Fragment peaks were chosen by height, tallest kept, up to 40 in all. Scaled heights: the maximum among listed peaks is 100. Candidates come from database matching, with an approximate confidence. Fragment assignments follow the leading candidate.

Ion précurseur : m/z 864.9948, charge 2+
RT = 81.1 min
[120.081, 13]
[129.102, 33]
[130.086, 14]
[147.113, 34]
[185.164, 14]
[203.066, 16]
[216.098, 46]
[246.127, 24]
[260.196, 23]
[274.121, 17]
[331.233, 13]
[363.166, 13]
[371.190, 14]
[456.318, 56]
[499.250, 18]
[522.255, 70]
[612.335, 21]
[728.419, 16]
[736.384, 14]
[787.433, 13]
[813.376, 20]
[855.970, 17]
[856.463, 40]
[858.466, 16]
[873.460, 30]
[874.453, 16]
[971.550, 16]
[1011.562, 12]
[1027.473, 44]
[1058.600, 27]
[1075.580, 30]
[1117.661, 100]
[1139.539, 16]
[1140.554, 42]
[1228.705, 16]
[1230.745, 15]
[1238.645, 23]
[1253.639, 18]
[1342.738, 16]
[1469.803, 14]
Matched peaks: 120.08 immonium F; 129.10 y1-H2O; 130.09 y1-NH3; 147.11 y1; 260.20 y2; 331.23 y3; 371.19 b4; 499.25 b5; 612.34 b6; 1117.66 y10; 1230.75 y11; 1469.80 b14
Peptide call: AGIEQLPLKDSFVAIK
Confidence in the match: high, 90%
Modifications: none
Calculated mass: 1727.9822 Da
Precursor mass error: -4.1 ppm
Explained intensity: 31%
Cleavages seen: 6 of 15
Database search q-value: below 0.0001
Looks chimeric with: SDANSLIDVYQPYDK (2+), giving 203.07 b2; 522.26 y4; 813.38 y6; 1027.47 y8; 1140.55 y9; 1253.64 y10

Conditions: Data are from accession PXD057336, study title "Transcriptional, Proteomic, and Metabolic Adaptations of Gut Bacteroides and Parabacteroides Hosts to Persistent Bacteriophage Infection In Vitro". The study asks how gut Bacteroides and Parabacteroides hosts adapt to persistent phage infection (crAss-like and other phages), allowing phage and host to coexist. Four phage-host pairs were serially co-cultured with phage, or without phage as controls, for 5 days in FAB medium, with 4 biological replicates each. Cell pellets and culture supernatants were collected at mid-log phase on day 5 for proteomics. Digestion enzyme: trypsin. Mass spectrometer: Orbitrap Exploris 480. Fragmentation method: HCD.